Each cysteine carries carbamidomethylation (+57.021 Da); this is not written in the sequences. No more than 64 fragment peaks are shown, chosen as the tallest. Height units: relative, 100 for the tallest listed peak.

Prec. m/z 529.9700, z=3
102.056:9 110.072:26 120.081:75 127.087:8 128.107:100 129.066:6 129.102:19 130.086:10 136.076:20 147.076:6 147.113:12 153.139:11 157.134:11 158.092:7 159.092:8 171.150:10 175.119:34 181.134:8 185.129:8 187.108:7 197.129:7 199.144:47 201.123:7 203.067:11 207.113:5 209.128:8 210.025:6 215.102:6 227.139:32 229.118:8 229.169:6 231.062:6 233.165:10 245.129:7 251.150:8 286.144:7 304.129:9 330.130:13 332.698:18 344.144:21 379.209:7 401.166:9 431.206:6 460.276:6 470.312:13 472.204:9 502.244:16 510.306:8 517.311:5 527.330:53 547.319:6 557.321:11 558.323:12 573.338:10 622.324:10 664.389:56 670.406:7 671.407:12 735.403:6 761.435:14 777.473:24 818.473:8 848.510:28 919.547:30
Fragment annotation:
110.072,H immonium
128.107,a1
157.134,internal AL-CO
158.092,y1-NH3
175.119,y1
185.129,internal AL
187.108,internal DV-CO
197.129,internal PV
199.144,a2
201.123,internal LD-CO
203.067,internal DD-CO
209.128,b2-H2O
215.102,internal DV
227.139,b2
229.118,internal LD
231.062,internal DD
251.150,internal LH
330.130,internal DDV
332.698,y6++
344.144,internal LDD
379.209,internal ALHG
401.166,internal DDVA
460.276,y9++
470.312,y4
510.306,y5-NH3
527.330,y5
558.323,y11-H2O++
664.389,y6
777.473,y7
848.510,y8
919.547,y9
Proposed sequence: [Acetyl]-LALDDVAALHGPVVR
Estimated confidence: 0.90
Mods: acetylation on the N-terminus
Monoisotopic mass: 1586.8780 Da
Source protein: L-amino-acid oxidase (IL4I1, Q96RQ9)
Species: Homo sapiens
Residues whose order the peaks leave open: L1-A2, L3-V6, P12-V14

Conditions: This one is from Homo sapiens. Sample conditions: material: ejaculated spermatozoa. The proteins underwent trypsin digestion. The fragments were produced by HCD.